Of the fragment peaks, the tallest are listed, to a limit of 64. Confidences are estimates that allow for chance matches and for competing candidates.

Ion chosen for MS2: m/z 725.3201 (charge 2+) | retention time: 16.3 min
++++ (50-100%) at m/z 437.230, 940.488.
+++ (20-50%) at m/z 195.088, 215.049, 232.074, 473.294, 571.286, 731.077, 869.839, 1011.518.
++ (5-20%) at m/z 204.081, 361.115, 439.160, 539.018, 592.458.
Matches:
* AC(cam)ETDGEVDAARR: probable, 90%
Modified residues: carbamidomethylation on C2
Calculated mass: 1448.6314 Da
Explained intensity: 47%
Protein: Pre-mRNA-splicing factor Syf1-like N-terminal HAT-repeats domain-containing protein (LMXM_36_4280, E9ATL2)
Protein's organism: Leishmania mexicana
Measured neutral mass: 1448.626 Da
Order not shown by the fragments: A1-C2, T4-D5, G6-D9, A10-R13
Identified fragments: 473.29 (y4) | 437.23 (y8++) | 232.07 (b2) | 361.12 (b3) | 571.29 (y5-NH3) | 204.08 (a2)

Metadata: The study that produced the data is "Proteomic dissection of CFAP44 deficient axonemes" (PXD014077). Sample origin: Leishmania mexicana MHOM/GT/2001/U1103. Sample details: strain: MHOM/GT/2001/U1103 Cas9 T7; material: flagellar skeletons (axonemes) of promastigotes; genotype: parental (Cas9 T7); extract: detergent- and salt-insoluble flagellar skeleton fraction. Protein cleavage by trypsin. The fragmentation method was HCD, and the measurements were made on Q Exactive.